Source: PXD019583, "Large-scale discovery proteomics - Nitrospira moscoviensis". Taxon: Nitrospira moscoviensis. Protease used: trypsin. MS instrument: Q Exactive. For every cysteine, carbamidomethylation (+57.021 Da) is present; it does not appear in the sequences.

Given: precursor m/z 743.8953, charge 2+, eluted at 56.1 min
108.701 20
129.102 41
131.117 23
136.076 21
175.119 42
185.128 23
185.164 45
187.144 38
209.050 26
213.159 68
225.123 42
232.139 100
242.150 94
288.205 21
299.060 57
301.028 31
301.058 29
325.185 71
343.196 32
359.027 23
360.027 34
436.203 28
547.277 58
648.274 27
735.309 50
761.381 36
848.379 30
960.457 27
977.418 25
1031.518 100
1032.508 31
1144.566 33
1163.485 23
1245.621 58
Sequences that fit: {"LQTIAAQVDSIDGR": "99%"}
Modified residues: none; Molecular formula: C62H107N19O23; Share of listed intensity explained: 48%; Source protein: L,D-TPase catalytic domain-containing protein (NITMOv2_0278, A0A0K2G7X8); Location: 125-138; Protein's organism: Nitrospira moscoviensis
Assigned peaks: 175.119 (y1) | 185.128 (internal-IA) | 225.123 (b2-NH3) | 232.139 (y2) | 242.150 (b2) | 325.185 (b3-H2O) | 343.196 (b3) | 547.277 (y5) | 761.381 (y7) | 960.457 (y9) | 1031.518 (y10) | 1245.621 (y12)